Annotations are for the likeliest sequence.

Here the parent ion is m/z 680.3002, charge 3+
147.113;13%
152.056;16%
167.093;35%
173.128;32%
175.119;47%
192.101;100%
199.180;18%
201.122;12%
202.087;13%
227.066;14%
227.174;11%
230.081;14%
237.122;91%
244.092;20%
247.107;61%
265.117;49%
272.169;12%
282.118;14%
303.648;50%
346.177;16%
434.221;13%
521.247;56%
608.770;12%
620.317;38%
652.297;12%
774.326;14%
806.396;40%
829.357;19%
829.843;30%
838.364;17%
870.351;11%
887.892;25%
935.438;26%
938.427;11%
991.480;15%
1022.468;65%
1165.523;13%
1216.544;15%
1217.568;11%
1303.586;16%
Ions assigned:
mz,ion
175.12,y1
434.22,y3
521.25,y4
620.32,y5
806.40,y6
935.44,y7
1022.47,y8
1216.54,y9
608.77,y9²⁺
1303.59,y10
652.30,y10²⁺
774.33,y12²⁺
838.36,y13²⁺
887.89,y14²⁺
938.43,y15²⁺
265.12,b2
829.36,y13-H2O²⁺
829.84,y13-NH3²⁺
247.11,b2-H2O
346.18,b3-H2O
237.12,a2
173.13,int TV-CO
201.12,int TV
244.09,int QD
282.12,int SH[Carbamidomethyl]
Interpretation: YTVQDESH[Carbamidomethyl]SEWVSC[Carbamidomethyl]VR
Match confidence: 90%
Modified residues: carbamidomethylation on H8 and carbamidomethylation on C14
Intensity explained: 68%
Backbone bonds with an ion: 13 of 15
Protein: Small ribosomal subunit protein RACK1 (RACK1, P63244)
Residues: 140-155
Protein's organism: Homo sapiens
Precursor neutral mass: 2037.879 Da
Residues the ladder does not order: D5-E6, C14-V15

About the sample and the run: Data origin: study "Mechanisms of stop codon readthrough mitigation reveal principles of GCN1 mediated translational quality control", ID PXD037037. The study covers Caenorhabditis elegans and Homo sapiens. Peptides were generated by digestion with trypsin. Fragment spectra were generated by HCD and measured on Q Exactive HF.